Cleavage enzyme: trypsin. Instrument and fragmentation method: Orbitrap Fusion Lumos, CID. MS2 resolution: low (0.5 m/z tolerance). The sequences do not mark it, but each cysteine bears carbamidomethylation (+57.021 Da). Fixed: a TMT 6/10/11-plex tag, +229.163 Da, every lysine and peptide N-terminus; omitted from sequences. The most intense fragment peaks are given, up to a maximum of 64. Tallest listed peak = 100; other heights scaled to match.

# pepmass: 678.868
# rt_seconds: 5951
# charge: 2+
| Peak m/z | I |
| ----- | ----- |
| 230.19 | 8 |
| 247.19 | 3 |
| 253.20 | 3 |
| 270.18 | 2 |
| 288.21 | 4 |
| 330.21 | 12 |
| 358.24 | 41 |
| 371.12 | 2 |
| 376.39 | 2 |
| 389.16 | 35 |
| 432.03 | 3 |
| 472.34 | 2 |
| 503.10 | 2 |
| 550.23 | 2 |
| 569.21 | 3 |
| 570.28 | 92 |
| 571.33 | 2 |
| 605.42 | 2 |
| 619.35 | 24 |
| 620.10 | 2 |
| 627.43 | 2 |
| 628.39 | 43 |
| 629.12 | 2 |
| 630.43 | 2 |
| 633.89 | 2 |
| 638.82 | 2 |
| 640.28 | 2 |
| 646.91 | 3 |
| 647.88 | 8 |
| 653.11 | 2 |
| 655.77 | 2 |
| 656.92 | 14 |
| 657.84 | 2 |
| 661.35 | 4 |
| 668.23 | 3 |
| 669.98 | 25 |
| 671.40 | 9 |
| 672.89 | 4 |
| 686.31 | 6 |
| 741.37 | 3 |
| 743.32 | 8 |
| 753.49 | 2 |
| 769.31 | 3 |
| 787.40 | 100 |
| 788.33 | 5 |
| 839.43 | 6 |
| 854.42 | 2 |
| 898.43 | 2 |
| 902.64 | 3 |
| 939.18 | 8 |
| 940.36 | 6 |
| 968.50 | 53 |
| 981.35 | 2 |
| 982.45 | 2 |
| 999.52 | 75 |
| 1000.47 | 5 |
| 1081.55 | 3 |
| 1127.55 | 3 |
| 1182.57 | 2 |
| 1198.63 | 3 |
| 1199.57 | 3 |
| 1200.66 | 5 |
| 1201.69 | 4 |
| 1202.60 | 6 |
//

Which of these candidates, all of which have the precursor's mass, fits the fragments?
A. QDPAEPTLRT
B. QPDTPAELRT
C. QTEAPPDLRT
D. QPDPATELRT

The answer is B.

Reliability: 0.99
Peak labels: 330.21 -> a1 | 358.24 -> b1 | 389.16 -> y3 | 570.28 -> b3 | 619.35 -> b9++ | 669.98 -> precursor-H2O++ | 671.40 -> b4 | 686.31 -> y6 | 769.31 -> y7-H2O | 787.40 -> y7 | 788.33 -> y7 iso1 | 839.43 -> b6 | 968.50 -> b7 | 999.52 -> y9 | 1000.47 -> y9 iso1 | 1081.55 -> b8